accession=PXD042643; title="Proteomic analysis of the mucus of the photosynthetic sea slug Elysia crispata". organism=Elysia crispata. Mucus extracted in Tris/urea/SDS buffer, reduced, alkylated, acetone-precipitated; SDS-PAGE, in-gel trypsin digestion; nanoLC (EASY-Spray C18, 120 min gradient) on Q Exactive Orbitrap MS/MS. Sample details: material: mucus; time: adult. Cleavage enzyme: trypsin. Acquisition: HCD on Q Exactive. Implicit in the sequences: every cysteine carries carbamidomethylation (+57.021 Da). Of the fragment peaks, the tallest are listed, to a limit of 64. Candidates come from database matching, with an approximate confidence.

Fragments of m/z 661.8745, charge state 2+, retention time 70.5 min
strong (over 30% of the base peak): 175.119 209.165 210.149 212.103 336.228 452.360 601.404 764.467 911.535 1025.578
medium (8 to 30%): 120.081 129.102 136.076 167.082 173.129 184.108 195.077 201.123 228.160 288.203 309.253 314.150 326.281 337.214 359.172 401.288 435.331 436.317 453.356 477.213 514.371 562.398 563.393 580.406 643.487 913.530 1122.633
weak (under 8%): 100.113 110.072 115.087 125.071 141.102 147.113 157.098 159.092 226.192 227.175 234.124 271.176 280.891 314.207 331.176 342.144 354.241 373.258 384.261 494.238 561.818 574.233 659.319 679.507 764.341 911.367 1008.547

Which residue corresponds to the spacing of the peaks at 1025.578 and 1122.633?
Subtraction gives 97.055, which matches the residue mass of proline (P) (97.053).

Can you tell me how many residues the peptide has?
The peptide is 11 residues long.

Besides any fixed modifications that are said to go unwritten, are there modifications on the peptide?
Negative.

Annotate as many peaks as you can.
mz,ion
120.08,imm(F)
136.08,imm(Y)
173.13,a_2
175.12,y_1
201.12,b_2
271.18,y_2-NH3
288.20,y_2
314.21,int. SIL
359.17,int. PNF
384.26,y_3-NH3
401.29,y_3
514.37,y_4
561.82,y_9^2+
601.40,y_5
764.47,y_6
911.54,y_7
1008.55,y_8-NH3
1025.58,y_8
1122.63,y_9

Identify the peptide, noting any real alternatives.
  LSPNFYSILIR (0.99)

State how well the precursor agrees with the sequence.
Error -3.8 ppm vs. calculated m/z 661.8770.

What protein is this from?
EF-hand domain-containing protein (RRG08_044111, A0AAE0Z7C4), residues 77 to 87.